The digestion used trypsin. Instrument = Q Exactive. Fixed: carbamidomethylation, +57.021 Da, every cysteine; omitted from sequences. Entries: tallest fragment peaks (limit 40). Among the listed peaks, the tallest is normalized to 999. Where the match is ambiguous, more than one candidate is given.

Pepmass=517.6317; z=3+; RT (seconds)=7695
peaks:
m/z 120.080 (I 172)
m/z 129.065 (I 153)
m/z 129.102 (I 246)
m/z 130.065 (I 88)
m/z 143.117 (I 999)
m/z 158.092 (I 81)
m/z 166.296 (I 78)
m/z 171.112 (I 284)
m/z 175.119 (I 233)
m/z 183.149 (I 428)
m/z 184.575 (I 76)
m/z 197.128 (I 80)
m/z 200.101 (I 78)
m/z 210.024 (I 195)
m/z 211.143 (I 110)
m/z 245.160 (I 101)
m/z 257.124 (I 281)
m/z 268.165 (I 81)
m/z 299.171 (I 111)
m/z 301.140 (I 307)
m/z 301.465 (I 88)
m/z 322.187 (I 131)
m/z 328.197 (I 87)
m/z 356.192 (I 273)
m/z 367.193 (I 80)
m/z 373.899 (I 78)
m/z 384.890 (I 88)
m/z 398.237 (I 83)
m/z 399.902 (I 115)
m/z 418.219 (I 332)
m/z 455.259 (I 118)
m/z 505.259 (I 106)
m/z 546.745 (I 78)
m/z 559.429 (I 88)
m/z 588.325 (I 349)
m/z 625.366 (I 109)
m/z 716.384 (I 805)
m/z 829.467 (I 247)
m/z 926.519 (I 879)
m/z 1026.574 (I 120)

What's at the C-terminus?
Arginine (R)

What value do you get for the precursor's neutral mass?
It comes to 1549.873 Da, via (m/z − 1.00728) × 3.

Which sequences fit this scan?
GIVGAQVPIGAGLGWR (very high)

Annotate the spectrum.
175.119 y1+
418.219 y3+
588.325 y5+
716.384 y7+
829.467 y8+
926.519 y9+
171.112 b2+
398.237 b5+
625.366 b7+
158.092 y1-NH3+
143.117 a2+
129.065 internal-GA
183.149 internal-PI-CO
197.128 internal-VP
200.101 internal-AQ
211.143 internal-PI
257.124 internal-GAQ
268.165 internal-PIG
299.171 internal-AQV
356.192 internal-VGAQ

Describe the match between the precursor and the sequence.
Theoretical m/z = 517.6316, thus error = +0.2 ppm.